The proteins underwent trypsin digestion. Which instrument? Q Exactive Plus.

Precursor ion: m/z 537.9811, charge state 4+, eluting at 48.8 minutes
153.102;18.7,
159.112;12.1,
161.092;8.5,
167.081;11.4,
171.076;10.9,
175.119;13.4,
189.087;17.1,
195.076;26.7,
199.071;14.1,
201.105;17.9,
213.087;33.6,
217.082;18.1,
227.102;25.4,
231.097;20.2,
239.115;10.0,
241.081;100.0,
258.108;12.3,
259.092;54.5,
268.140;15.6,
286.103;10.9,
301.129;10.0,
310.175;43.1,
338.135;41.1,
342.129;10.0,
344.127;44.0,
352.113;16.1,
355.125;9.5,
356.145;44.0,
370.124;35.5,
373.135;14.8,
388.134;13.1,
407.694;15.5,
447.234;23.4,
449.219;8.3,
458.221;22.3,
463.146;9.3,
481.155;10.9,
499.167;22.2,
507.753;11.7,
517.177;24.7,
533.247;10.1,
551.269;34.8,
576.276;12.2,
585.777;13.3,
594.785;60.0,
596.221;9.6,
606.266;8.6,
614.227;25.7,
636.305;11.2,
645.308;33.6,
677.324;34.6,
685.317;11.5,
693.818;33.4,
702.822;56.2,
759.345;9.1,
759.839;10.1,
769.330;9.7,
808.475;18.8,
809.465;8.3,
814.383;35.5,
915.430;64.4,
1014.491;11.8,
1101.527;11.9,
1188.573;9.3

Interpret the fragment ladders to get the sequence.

Neutral precursor mass: 2147.895 Da, from m/z 537.9811 at charge 4+.

y series read C-terminus first; origin at water plus a proton (19.018):
y2 310.175: +291.157 = a gap, perhaps K + Y
y3 447.234: +137.059 = H
y4 576.276: +129.042 = E
y5 677.324: +101.048 = T
y6 814.383: +137.059 = H
y7 915.430: +101.047 = T
y8 1014.491: +99.061 = V
y9 1101.527: +87.036 = S
y10 1188.573: +87.046 = S
Interval from the last y ion to the full peptide (MH+): 960.33 = a stretch of undetermined residues

b ladder, read from the N-terminal end, beginning with a proton (1.007):
b2 259.092: +258.085 = tentatively E + E
b3 388.134: +129.042 = E
b4 517.177: +129.043 = E
b5 614.227: +97.050 = P

Joining the ladders at b 614.227 and y 1188.573: 347.11 = a stretch of undetermined residues

These singly charged ions give only part of the sequence: (258.085 Da)EEP(347.11 Da)SSVTHTEH(291.157 Da).

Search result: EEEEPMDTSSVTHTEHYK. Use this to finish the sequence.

- EE: calculated 258.085, observed 258.085
- MDT: calculated 347.115, observed 347.11
- YK: calculated 291.158, observed 291.157
Peptide mass: 2147.895 Da (calculated).

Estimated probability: 0.99
What each peak is: y2 310.175; y3 447.234; y4 576.276; y5 677.324; y6 814.383; y6^2 407.694; y7 915.430; y7^2 458.221; y8 1014.491; y8^2 507.753; y9 1101.527; y9^2 551.269; y10 1188.573; y10^2 594.785; y11^2 645.308; y12^2 702.822; b2 259.092; b3 388.134; b4 517.177; b5 614.227; y10-H2O^2 585.777; y11-H2O^2 636.305; y12-H2O^2 693.818; b2-H2O 241.081; b3-H2O 370.124; b4-H2O 499.167; b5-H2O 596.221; a2 231.097; int(TS-CO) 161.092; int(TS-H2O) 171.076; int(TS) 189.087; int(DT-H2O) 199.071; int(DT) 217.082; int(EP) 227.102; int(TH) 239.115; int(HY) 301.129; int(EEP-H2O) 338.135; int(PMD) 344.127; int(EEP) 356.145